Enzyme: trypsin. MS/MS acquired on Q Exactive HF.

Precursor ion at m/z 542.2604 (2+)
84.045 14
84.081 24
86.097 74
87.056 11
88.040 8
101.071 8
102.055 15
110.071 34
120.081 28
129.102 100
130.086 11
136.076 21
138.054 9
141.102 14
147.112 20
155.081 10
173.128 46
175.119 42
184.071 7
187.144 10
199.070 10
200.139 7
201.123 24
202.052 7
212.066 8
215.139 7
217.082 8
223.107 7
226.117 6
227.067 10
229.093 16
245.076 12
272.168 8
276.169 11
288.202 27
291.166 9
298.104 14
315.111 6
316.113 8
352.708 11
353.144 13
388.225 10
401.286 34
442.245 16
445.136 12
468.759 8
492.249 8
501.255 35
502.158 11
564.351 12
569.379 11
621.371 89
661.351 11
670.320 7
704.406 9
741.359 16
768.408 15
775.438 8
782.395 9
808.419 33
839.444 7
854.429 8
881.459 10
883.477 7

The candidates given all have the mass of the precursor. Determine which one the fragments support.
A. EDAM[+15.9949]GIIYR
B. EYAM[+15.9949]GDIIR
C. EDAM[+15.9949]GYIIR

EDAM[+15.9949]GYIIR, choice C. The matched b and y ions number 7 for A, 3 for B and 9 for C.

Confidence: 99%
Ion assignments: y5 at 621.371; immonium L/I at 86.097; y1 at 175.119; y3 at 401.286; y2 at 288.202; immonium Y at 136.076; y6 at 768.408; a1 at 102.055; b3-H2O at 298.104; immonium E-H2O at 84.045; y4 at 564.351; b2 at 245.076; b4-H2O at 445.136; b5-H2O at 502.158; b2-H2O at 227.067; y6-CH4SO at 704.406; b3 at 316.113; a2 at 217.082; immonium D at 88.040; y7 at 839.444